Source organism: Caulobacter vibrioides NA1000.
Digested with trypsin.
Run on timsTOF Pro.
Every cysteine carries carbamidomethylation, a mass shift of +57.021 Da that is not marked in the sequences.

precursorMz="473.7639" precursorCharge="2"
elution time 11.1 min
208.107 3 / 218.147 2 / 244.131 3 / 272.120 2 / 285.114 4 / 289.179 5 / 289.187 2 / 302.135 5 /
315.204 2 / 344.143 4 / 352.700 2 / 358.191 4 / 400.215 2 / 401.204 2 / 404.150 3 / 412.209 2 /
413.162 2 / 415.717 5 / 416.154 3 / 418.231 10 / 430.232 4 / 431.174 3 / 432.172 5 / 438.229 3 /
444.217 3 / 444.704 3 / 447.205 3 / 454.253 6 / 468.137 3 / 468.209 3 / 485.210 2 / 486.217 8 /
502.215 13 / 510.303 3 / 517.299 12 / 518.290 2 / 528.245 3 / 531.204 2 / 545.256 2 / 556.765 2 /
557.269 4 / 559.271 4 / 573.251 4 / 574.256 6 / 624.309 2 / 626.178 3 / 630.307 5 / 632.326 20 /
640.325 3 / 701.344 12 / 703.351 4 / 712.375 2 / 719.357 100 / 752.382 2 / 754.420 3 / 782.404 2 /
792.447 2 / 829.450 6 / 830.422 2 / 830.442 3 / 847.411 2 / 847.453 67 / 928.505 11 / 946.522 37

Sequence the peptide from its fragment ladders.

The precursor at m/z 473.7639 with charge 2+ has a neutral mass of 945.513 Da.

The y series is read from the C-terminus and starts from water plus a proton (19.018):
y? 289.187: +270.169 = a gap that this step does not resolve
y? 418.231: +129.044 = E
y? 517.299: +99.068 = V
y? 632.326: +115.027 = D
y? 719.357: +87.031 = S
y? 847.453: +128.096 = K
Remaining mass between the last y ion and MH+: 99.07 = V

b series, read from the N-terminus, starting from a proton (1.007):
b? 315.204: +314.197 = a gap that this step does not resolve
b? 430.232: +115.028 = D

The steps fix VKSDVE[270.169], where a mass stands for residues that they leave open.

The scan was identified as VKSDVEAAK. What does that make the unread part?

270.169 Da is AAK, whose residues add up to 270.169.
Peptide mass: 945.513 Da (calculated).

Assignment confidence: high
Peak annotations: y7 at 719.36, y8 at 847.45, prec at 946.52, y6 at 632.33, y7-H2O at 701.34, y5 at 517.30, y4 at 418.23, y8-H2O at 829.45, y8-NH3++ at 415.72, internal-SDV at 302.14, b4 at 430.23, internal-DVE at 344.14, b6-H2O at 640.33, b3 at 315.20, b8-H2O at 782.40, y3 at 289.19, y4-NH3 at 401.20, y8-NH3 at 830.42, y4-H2O at 400.22